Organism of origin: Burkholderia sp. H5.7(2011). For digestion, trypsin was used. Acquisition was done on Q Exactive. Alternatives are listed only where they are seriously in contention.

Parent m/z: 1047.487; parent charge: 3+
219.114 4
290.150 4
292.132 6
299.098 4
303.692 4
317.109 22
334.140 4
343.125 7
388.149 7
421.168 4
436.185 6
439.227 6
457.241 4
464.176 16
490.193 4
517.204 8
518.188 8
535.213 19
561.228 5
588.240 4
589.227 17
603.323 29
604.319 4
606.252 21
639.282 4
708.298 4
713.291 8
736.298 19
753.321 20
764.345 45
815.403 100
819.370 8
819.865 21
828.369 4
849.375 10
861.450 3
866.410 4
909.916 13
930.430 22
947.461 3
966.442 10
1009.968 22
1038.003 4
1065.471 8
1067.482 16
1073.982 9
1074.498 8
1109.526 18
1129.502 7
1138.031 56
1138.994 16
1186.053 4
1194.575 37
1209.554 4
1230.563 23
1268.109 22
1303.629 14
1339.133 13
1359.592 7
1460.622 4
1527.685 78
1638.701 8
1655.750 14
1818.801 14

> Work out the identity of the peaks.
603.323 [y6+], 815.403 [y8+], 930.430 [y9+], 1067.482 [y10+], 1230.563 [y11+], 1359.592 [y12+], 1527.685 [y14+], 764.345 [y14++], 1655.750 [y15+], 828.369 [y15++], 1818.801 [y16+], 909.916 [y16++], 966.442 [y17++], 1009.968 [y18++], 1073.982 [y19++], 1109.526 [y20++], 1138.031 [y21++], 1194.575 [y22++], 1268.109 [y23++], 1303.629 [y24++], 1339.133 [y25++], 317.109 [b3+], 464.176 [b4+], 535.213 [b5+], 606.252 [b6+], 753.321 [b7+], 866.410 [b8+], 1209.554 [b12+], 1638.701 [y15-NH3+], 819.370 [y15-H2O++], 819.865 [y15-NH3++], 1065.471 [y19-NH3++], 1129.502 [y21-NH3++], 1186.053 [y22-NH3++], 299.098 [b3-H2O+], 517.204 [b5-H2O+], 518.188 [b5-NH3+], 588.240 [b6-H2O+], 589.227 [b6-NH3+], 736.298 [b7-NH3+], 849.375 [b8-NH3+], 436.185 [a4+], 219.114 [int. FA], 290.150 [int. FAA], 292.132 [int. YQ], 334.140 [int. DFA], 713.291 [int. PAEYHD]

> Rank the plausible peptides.
NSDFAAFIGAQSLYQPAEYHDPDATANAR
Estimated confidence: 0.99

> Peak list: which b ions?
b3, b4, b5, b6, b7, b8 and b12.

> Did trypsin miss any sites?
None were missed.

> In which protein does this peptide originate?
Type VI secretion system contractile sheath large subunit (CO711_28805, A0ABN5D4S3, Burkholderia cepacia), residues 360 to 388; the same sequence is also encoded elsewhere (other genes: 10).

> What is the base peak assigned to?
The signal at m/z 815.403 corresponds to y8+, namely the last 8 residues (PDATANAR), charge 1+.